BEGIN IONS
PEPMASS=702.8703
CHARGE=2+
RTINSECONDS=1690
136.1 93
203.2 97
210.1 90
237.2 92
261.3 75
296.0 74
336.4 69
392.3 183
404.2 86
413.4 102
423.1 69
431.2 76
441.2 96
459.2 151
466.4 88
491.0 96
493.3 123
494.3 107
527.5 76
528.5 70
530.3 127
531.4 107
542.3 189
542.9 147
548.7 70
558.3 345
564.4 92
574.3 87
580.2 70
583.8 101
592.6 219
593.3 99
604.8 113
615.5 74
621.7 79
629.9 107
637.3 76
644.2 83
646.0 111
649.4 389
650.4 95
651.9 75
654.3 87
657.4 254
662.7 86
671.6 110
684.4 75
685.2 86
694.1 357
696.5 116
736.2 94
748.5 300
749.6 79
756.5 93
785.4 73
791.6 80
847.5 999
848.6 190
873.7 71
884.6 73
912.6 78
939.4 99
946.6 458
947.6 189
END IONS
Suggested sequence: YGTHVVVGVTMGGK
Confidence in the match: confident, 99%
Mods: none
Formula: C62H101N17O18S
Precursor error: +2.1 ppm
Intensity explained: 57%
Bonds covered: 7 of 13
Precursor neutral mass: 1403.726 Da
Residues whose order the peaks leave open: Y1-H4, G8-V9, G12-K14
Fragment assignments: 203.2 -> b2-H2O, 261.3 -> y3, 392.3 -> y4, 431.2 -> a4, 441.2 -> b4-H2O, 459.2 -> b4, 493.3 -> y5, 530.3 -> a5, 558.3 -> b5, 574.3 -> y6-H2O, 649.4 -> y7, 650.4 -> y7 13C, 657.4 -> b6, 694.1 -> prec-H2O²⁺, 748.5 -> y8, 749.6 -> y8 13C, 756.5 -> b7, 785.4 -> a8, 847.5 -> y9, 848.6 -> y9 13C, 884.6 -> a9, 912.6 -> b9, 946.6 -> y10, 947.6 -> y10 13C

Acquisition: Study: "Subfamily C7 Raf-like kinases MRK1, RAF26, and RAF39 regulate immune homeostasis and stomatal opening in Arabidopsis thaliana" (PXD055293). The sample was taken from Arabidopsis thaliana. Recorded for this sample: extract: anti-GFP immunoprecipitation. Digestion: trypsin. MS instrument: Orbitrap Fusion. MS2 resolution: low (0.5 m/z tolerance).